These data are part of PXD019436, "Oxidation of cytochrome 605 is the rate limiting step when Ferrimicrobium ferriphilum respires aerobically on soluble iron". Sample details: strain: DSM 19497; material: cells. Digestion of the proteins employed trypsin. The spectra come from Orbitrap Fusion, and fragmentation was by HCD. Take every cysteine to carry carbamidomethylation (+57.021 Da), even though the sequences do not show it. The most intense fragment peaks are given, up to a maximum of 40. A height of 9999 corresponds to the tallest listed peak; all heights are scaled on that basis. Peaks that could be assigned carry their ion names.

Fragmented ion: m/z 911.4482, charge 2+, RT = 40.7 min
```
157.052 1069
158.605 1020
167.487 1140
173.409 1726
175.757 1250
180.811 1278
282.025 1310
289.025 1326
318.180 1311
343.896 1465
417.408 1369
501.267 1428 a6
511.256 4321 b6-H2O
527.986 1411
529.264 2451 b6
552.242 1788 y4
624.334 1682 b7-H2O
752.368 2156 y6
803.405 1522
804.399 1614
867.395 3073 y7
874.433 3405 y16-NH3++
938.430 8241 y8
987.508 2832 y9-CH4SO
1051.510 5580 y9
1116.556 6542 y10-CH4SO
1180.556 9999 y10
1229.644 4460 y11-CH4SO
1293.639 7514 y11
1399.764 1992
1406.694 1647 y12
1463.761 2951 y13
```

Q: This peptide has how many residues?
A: Its length is 17 residues.

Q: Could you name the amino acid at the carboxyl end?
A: It is arginine (R).

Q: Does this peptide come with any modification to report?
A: Yes. On the peptide: oxidation on M16.

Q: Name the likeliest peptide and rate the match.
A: GATEGLIEIADTVTEM[+15.9949]R [very high]